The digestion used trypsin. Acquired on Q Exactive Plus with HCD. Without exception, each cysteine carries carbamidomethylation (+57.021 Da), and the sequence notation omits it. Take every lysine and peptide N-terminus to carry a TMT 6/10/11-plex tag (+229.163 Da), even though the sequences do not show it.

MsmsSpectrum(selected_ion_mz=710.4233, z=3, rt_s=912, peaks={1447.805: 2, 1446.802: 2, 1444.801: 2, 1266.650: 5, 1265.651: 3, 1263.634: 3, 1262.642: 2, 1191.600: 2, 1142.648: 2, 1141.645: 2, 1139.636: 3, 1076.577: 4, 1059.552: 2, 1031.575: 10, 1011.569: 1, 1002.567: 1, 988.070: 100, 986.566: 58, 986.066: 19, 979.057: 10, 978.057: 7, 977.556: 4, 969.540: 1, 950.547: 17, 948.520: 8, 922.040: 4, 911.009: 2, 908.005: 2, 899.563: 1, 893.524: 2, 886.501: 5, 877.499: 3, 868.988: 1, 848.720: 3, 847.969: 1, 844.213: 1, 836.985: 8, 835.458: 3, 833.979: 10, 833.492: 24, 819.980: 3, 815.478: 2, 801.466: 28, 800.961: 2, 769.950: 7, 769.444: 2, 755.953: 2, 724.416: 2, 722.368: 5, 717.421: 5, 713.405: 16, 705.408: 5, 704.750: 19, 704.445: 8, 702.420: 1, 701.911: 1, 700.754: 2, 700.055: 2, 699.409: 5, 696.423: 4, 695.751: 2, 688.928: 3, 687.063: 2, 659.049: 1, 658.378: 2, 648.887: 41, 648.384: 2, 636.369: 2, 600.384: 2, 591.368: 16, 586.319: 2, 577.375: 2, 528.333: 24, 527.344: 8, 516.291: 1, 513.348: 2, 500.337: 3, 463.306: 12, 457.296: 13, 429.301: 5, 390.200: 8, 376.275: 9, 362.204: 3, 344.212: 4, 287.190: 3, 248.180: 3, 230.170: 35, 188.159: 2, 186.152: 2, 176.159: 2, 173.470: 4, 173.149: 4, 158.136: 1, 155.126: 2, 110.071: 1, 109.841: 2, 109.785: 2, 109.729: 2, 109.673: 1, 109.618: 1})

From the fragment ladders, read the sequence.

The precursor's neutral mass is 2128.248 Da, given m/z 710.4233 and charge 3+.

Beginning at water plus a proton (19.018), read the y ions from the C-terminus:
y1 376.275: +357.257 = K(+229.16)
y2 463.306: +87.031 = S
y3 591.368: +128.062 = Q
y4 704.445: +113.077 = L/I
y5 833.492: +129.047 = E
y6 948.520: +115.028 = D
y7 1076.577: +128.057 = Q
From: last y ion; to: whole peptide (MH+); difference: 1052.68 = an open gap

Stepping through the b ions from the N-terminus, beginning from a proton (1.007):
b1 287.190: +286.183 = G with the terminal +229.16
b2 344.212: +57.022 = G
b3 457.296: +113.084 = L/I
b4 528.333: +71.037 = A
b6 696.423: +168.090 = a gap that may be A + P (this step gives no order)

Given the precursor mass, the b ion at 696.423 and the y ion at 1076.577 break bonds that are 357.26 apart: K(+229.16)

That gives GGLA{168.090}KQDELQSK; these steps do not settle the rest. L stands for leucine or isoleucine, which have the same mass.

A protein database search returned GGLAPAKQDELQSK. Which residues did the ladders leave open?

The gap of 168.090 is PA, calculated 168.090.
Peptide mass: 2128.246 Da (calculated).

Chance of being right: 99%
Labelled peaks: 648.887 is b9 2+; 230.170 is tag ion; 801.466 is y10 2+; 528.333 is b4; 833.492 is y5; 704.750 is p-NH3 3+; 713.405 is b10 2+; 591.368 is y3; 457.296 is b3; 463.306 is y2; 833.979 is b12 2+; 376.275 is y1; 704.445 is y4; 836.985 is y11 2+; 527.344 is b7 2+; 948.520 is y6; 769.950 is b11 2+; 429.301 is a3; 717.421 is y8 2+; 344.212 is b2; 1076.577 is y7; 696.423 is b6; 922.040 is y13 2+; 500.337 is a4; 877.499 is b13 2+; 287.190 is b1; 769.444 is PAKQD internal; 815.478 is y5-H2O; 893.524 is y12 2+; 1059.552 is y7-NH3; 868.988 is b13-NH3 2+